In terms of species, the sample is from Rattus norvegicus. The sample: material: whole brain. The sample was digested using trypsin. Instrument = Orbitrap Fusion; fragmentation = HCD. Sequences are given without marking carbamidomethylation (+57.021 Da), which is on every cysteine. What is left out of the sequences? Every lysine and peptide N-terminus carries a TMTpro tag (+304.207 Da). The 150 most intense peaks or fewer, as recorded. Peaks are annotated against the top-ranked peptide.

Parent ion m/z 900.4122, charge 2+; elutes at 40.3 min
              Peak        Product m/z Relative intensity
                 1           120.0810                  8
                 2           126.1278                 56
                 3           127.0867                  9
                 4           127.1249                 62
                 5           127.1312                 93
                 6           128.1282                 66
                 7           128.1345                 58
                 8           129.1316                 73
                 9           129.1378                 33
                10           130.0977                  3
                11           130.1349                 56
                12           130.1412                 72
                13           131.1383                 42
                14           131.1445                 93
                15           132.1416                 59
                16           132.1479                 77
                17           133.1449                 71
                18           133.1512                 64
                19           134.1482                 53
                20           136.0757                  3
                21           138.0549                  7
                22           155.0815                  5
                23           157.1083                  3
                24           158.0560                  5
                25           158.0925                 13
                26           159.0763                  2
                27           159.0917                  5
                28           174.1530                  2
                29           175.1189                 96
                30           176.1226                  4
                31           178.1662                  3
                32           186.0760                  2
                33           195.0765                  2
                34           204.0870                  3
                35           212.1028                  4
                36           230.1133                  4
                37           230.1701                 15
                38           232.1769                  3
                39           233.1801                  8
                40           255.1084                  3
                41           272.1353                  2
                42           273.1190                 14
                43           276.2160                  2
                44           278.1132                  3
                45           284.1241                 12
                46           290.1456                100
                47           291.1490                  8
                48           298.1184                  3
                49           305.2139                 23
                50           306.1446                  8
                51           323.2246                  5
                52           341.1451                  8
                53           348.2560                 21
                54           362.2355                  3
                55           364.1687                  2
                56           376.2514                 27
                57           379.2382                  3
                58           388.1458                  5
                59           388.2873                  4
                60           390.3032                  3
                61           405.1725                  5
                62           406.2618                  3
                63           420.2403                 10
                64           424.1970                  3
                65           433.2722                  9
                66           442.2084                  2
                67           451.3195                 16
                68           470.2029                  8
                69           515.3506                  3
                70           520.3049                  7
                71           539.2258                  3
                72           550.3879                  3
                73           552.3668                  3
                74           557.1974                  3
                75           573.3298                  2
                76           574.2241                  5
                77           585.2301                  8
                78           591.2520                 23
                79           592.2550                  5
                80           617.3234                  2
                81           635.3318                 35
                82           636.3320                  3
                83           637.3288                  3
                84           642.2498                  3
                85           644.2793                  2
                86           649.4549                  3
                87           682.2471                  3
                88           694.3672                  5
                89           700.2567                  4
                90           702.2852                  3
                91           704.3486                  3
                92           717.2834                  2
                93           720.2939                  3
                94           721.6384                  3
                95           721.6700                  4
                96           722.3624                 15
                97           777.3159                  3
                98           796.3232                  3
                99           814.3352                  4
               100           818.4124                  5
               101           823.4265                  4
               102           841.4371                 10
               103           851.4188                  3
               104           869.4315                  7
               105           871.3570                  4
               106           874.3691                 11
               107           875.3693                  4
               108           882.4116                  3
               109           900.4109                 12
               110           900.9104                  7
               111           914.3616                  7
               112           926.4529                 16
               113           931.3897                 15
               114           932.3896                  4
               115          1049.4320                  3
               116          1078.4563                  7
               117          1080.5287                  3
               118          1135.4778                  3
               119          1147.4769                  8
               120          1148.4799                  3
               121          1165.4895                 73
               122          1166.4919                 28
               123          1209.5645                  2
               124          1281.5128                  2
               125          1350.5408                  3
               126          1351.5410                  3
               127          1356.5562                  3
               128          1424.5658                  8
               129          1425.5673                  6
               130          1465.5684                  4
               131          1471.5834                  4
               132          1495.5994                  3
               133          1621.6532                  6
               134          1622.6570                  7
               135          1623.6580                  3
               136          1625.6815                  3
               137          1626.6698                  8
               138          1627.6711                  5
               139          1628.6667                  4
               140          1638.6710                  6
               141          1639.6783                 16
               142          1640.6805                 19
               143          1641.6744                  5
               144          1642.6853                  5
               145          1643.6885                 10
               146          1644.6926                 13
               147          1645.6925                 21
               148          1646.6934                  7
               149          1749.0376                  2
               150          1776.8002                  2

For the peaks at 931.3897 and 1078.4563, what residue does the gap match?
The two peaks differ by 147.0666; this matches phenylalanine (F), residue mass 147.0684.

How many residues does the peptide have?
14 residues.

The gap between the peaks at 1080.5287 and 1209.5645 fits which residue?
A residue mass of 129.0426, that of glutamate (E), matches the observed gap of 129.0358.

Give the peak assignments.
175.12 y1
290.15 y2
405.17 y3
591.25 y4
720.29 y5
777.32 y6
874.37 y7
931.39 y8
1078.46 y9
1165.49 y10
1424.57 y13
376.25 b1
433.27 b2
520.30 b3
635.33 b4
722.36 b5
869.43 b6
926.45 b7
1080.53 b9
1209.56 b10
157.11 y1-H2O
158.09 y1-NH3
272.14 y2-H2O
273.12 y2-NH3
388.15 y3-NH3
574.22 y4-NH3
702.29 y5-H2O
914.36 y8-NH3
1147.48 y10-H2O
617.32 b4-H2O
704.35 b5-H2O
851.42 b6-H2O
348.26 a1
694.37 a5
841.44 a6
900.41 precursor^2
127.09 internal-GP-CO
155.08 internal-GP
212.10 internal-GPG
284.12 internal-PGE
341.15 internal-GPGE
470.20 internal-PGEW
585.23 internal-PGEWD
700.26 internal-PGEWDD
120.08 imm F
159.09 imm W
305.21 intact tag
126.13 reporter ion
127.12 reporter ion
127.13 reporter ion
128.13 reporter ion
128.13 reporter ion
129.13 reporter ion
129.14 reporter ion
130.13 reporter ion
130.14 reporter ion
131.14 reporter ion
131.14 reporter ion
132.14 reporter ion
132.15 reporter ion
133.14 reporter ion
133.15 reporter ion
134.15 reporter ion
176.12 y1+i
291.15 y2+i
592.26 y4+i
636.33 b4+i
875.37 y7+i
900.91 precursor^2+i
932.39 y8+i
1148.48 y10-H2O+i
1166.49 y10+i
1425.57 y13+i

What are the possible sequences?
AGSDSFGPGEWDDR
Estimated probability: 0.99

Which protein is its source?
Transmembrane BAX inhibitor motif containing 1 (Tmbim1, A0A0G2K356), residues 117 to 130.

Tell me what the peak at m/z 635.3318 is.
m/z 635.3318 represents b4, namely the first 4 residues (AGSD), charge 1+.